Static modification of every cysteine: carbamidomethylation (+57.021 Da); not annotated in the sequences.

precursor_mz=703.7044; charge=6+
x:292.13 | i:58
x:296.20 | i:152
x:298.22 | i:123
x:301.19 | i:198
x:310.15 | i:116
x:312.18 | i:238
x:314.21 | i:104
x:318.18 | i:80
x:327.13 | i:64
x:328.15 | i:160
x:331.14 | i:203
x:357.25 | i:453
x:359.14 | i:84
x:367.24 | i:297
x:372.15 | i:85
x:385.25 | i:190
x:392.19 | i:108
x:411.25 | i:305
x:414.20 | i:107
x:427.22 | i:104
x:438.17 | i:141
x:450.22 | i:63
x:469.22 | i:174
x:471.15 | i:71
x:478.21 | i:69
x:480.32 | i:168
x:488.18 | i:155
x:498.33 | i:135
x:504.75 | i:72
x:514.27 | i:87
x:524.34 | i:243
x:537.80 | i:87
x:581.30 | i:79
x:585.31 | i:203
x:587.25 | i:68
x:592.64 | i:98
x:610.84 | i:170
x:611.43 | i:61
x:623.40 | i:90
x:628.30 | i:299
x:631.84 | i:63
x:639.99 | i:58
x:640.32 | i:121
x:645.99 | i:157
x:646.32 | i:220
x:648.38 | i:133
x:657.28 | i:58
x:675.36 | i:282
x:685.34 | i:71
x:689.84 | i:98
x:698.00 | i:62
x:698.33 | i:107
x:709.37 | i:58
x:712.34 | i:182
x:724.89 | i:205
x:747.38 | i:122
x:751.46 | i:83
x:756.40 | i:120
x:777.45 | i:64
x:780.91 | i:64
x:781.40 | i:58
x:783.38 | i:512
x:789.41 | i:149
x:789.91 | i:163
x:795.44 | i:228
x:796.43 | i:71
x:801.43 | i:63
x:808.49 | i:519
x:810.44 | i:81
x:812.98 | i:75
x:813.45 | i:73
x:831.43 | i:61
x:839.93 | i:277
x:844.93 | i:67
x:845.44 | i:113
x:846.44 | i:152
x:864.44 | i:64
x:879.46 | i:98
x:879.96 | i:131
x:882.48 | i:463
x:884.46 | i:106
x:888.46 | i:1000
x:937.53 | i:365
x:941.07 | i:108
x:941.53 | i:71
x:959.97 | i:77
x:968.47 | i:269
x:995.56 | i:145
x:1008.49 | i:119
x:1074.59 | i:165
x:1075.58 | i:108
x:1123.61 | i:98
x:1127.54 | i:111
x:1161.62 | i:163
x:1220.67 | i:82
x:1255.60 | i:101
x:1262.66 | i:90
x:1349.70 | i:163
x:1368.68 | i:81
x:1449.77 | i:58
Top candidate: AIISLLQNEQKPSTQVDVFGICPTEVSTSHEGGAVIVHR
Estimated probability: 0.99
Also possible: none in contention
Modified residues: only the fixed ones; Elemental formula: C183H298N52O60S; Error: +5.7 ppm; Intensity explained: 59%; Cleavages seen: 20 of 38; Neutral mass: 4216.183 Da
Fragment assignments: 312.18 (y2+ +HR), 411.25 (y3+ +V), 524.34 (y4+ +I), 623.40 (y5+ +V), 751.46 (y7+ +GA), 808.49 (y8+ +G), 937.53 (y9+ +E), 1074.59 (y10+ +H), 537.80 (y10++), 1161.62 (y11+ +S), 1262.66 (y12+ +T), 631.84 (y12++), 1349.70 (y13+ +S), 675.36 (y13++), 724.89 (y14++ +V), 789.41 (y15++ +E), 839.93 (y16++ +T), 888.46 (y17++ +P), 592.64 (y17+++), 968.47 (y18++ +C), 645.99 (y18+++), 298.22 (b3+ +AII), 385.25 (b4+ +S), 498.33 (b5+ +L), 611.43 (b6+ +L), 831.43 (y16-NH3++), 879.46 (y17-H2O++), 959.97 (y18-NH3++), 367.24 (b4-H2O+), 480.32 (b5-H2O+), 357.25 (a4+), 296.20 (int. IIS-H2O), 314.21 (int. IIS), 318.18 (int. FGI), 328.15 (int. PTE), 331.14 (int. GIC), 359.14 (int. CPT), 372.15 (int. QNE), 414.20 (int. PSTQ), 427.22 (int. PTEV), 478.21 (int. FGIC), 488.18 (int. CPTE), 628.30 (int. PSTQVD), 646.32 (y18+++ M+1), 789.91 (y15++ M+1), 879.96 (y17-H2O++ M+1)

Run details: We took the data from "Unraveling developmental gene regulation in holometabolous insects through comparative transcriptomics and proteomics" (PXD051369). Source species: Bombyx mori. The sample: material: whole animal; time: egg, freshly laid (white); stage: egg. Proteins were digested with trypsin. These are HCD spectra acquired on Orbitrap Exploris 480.